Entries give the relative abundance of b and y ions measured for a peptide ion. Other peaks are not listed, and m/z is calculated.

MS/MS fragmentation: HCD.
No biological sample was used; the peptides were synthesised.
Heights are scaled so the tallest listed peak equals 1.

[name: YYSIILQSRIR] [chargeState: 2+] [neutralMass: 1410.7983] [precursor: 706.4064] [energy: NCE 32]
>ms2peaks
peak 175.119 I=1.00 y1, peak 288.203 I=0.11 y2, peak 327.134 I=0.76 b2, peak 414.166 I=0.92 b3, peak 443.285 I=0.10 y7²⁺, peak 499.827 I=0.11 y8²⁺, peak 527.250 I=0.16 b4, peak 531.336 I=0.15 y4, peak 543.343 I=0.69 y9²⁺, peak 624.875 I=0.48 y10²⁺
peak 640.334 I=0.28 b5, peak 659.395 I=0.32 y5, peak 772.479 I=0.59 y6, peak 885.563 I=0.43 y7, peak 998.647 I=0.09 y8, peak 1085.679 I=0.48 y9, peak 1124.610 I=0.34 b9, peak 1237.694 I=0.30 b10

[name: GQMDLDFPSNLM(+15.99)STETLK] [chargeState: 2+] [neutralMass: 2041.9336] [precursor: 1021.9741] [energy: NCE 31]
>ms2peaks
peak 147.113 I=0.07 y1, peak 186.087 I=0.69 b2, peak 260.197 I=0.05 y2, peak 317.128 I=0.09 b3, peak 361.245 I=0.10 y3, peak 432.155 I=0.16 b4, peak 490.287 I=0.07 y4, peak 545.239 I=0.09 b5, peak 591.335 I=0.09 y5, peak 618.811 I=0.11 y11²⁺
peak 660.266 I=0.09 b6, peak 678.367 I=0.23 y6, peak 692.345 I=0.07 y12²⁺, peak 807.334 I=0.10 b7, peak 825.402 I=0.15 y7, peak 938.486 I=0.08 y8, peak 991.419 I=0.01 b9, peak 1052.529 I=0.06 y9, peak 1139.561 I=0.12 y10, peak 1236.614 I=1.00 y11
peak 1383.682 I=0.26 y12, peak 1498.709 I=0.16 y13, peak 1611.793 I=0.03 y14, peak 1726.820 I=0.03 y15, peak 1857.861 I=0.02 y16

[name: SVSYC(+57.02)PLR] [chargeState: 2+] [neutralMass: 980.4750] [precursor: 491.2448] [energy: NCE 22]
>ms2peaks
peak 175.119 I=0.02 y1, peak 187.108 I=0.39 b2, peak 273.147 I=0.03 y4²⁺, peak 274.140 I=0.08 b3, peak 288.203 I=0.01 y2, peak 354.679 I=0.02 y5²⁺, peak 385.256 I=0.12 y3, peak 398.195 I=0.23 y6²⁺, peak 437.203 I=0.01 b4, peak 447.729 I=0.02 y7²⁺
peak 545.286 I=0.21 y4, peak 597.234 I=0.01 b5, peak 708.350 I=0.13 y5, peak 795.382 I=1.00 y6, peak 807.371 I=0.01 b7, peak 894.450 I=0.01 y7

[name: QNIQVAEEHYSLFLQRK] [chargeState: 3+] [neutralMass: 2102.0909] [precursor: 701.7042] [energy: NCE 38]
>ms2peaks
peak 147.113 I=0.11 y1, peak 243.109 I=0.36 b2, peak 303.214 I=0.09 y2, peak 356.193 I=0.23 b3, peak 431.272 I=0.15 y3, peak 484.251 I=0.03 b4, peak 544.357 I=0.24 y4, peak 596.335 I=0.26 y9²⁺, peak 660.857 I=0.07 y10²⁺, peak 691.425 I=0.43 y5
peak 725.378 I=0.07 y11²⁺, peak 760.896 I=0.24 y12²⁺, peak 804.509 I=0.22 y6, peak 810.431 I=0.13 y13²⁺, peak 891.541 I=1.00 y7, peak 1054.604 I=0.91 y8, peak 1191.663 I=0.33 y9, peak 1320.706 I=0.14 y10, peak 1520.786 I=0.07 y12

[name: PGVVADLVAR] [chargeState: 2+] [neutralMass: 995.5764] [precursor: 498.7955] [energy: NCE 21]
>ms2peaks
peak 155.081 I=0.37 b2, peak 175.119 I=0.05 y1, peak 246.156 I=0.08 y2, peak 254.150 I=0.78 b3, peak 345.224 I=0.08 y3, peak 353.218 I=0.51 b4, peak 372.224 I=0.01 y7²⁺, peak 421.758 I=0.04 y8²⁺, peak 424.255 I=0.21 b5, peak 458.309 I=0.21 y4
peak 539.282 I=0.15 b6, peak 573.336 I=0.36 y5, peak 644.373 I=1.00 y6, peak 652.366 I=0.04 b7, peak 743.441 I=0.88 y7, peak 751.435 I=0.05 b8, peak 822.472 I=0.03 b9, peak 842.509 I=0.24 y8, peak 899.531 I=0.37 y9

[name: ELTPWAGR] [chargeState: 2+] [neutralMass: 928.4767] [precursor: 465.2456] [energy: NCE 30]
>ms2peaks
peak 175.119 I=0.07 y1, peak 232.140 I=0.08 y2, peak 243.134 I=0.16 b2, peak 245.132 I=0.02 y4²⁺, peak 293.658 I=0.70 y5²⁺, peak 303.178 I=0.22 y3, peak 344.182 I=0.14 b3, peak 344.182 I=0.14 y6²⁺, peak 489.257 I=0.27 y4, peak 586.310 I=1.00 y5
peak 687.357 I=0.27 y6

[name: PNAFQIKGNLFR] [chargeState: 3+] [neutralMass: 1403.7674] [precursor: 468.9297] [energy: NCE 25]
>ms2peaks
peak 175.119 I=0.07 y1, peak 212.103 I=0.19 b2, peak 283.140 I=0.07 b3, peak 322.187 I=0.03 y2, peak 367.719 I=0.07 y6²⁺, peak 424.261 I=0.05 y7²⁺, peak 428.737 I=0.01 b8²⁺, peak 430.208 I=0.04 b4, peak 435.271 I=0.03 y3, peak 485.759 I=0.01 b9²⁺
peak 488.290 I=0.08 y8²⁺, peak 542.301 I=0.01 b10²⁺, peak 549.314 I=0.05 y4, peak 558.267 I=0.11 b5, peak 561.825 I=0.28 y9²⁺, peak 597.343 I=0.62 y10²⁺, peak 606.336 I=0.45 y5, peak 654.365 I=1.00 y11²⁺, peak 671.351 I=0.08 b6, peak 734.431 I=0.19 y6
peak 847.515 I=0.08 y7, peak 975.573 I=0.04 y8, peak 1122.642 I=0.01 y9